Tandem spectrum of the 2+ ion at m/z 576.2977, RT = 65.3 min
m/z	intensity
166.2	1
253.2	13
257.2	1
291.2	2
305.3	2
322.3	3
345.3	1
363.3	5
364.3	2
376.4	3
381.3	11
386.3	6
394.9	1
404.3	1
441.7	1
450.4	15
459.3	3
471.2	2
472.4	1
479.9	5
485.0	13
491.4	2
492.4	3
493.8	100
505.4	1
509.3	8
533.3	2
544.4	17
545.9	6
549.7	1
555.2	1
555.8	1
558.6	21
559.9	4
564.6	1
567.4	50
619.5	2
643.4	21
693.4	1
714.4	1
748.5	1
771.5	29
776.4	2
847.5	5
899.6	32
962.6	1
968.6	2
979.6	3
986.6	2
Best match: (tmt)-DNLAQQSF - 99%
PTMs: a TMT 6/10/11-plex tag on the N-terminus; Chemical formula: C47[13C]4H79N12[15N]O17; Monoisotopic mass: 1150.5821 Da; Precursor error: -1.1 ppm; Intensity explained: 47%; Bond coverage: 5 of 7; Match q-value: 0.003; Source protein: Charged multivesicular body protein 5 (CHMP5, Q9NZZ3); Protein positions: 80-87; Organism: Homo sapiens; Precursor neutral mass: 1150.581 Da; Specificity: one end was not made by the enzyme; Residues whose order the peaks leave open: D1-N2, L3-A4
Fragment assignments: y1 = 166.2; y2 = 253.2; y3-H2O = 363.3; y3 = 381.3; b2 = 459.3; y4-H2O = 491.4; y4-NH3 = 492.4; y4 = 509.3; a3 = 544.4; parent-H2O(2+) = 567.4; b4 = 643.4; b5 = 771.5; b6 = 899.6; b7 = 986.6

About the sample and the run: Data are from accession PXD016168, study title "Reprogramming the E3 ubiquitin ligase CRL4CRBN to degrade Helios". The sample material stems from Homo sapiens. Experimental condition: run type: fraction series; strain: Jurkat; material: cells; health: T-cell acute lymphoblastic leukemia cell line; time: 4 hours; tmt channels: vehicle (DMSO) x3, ALV1 1 µM, ALV2 1 µM; fraction: 22. The enzyme used for digestion was trypsin. The fragmentation method was CID, and the measurements were made on Orbitrap Fusion Lumos. MS2 resolution: low (0.5 m/z tolerance).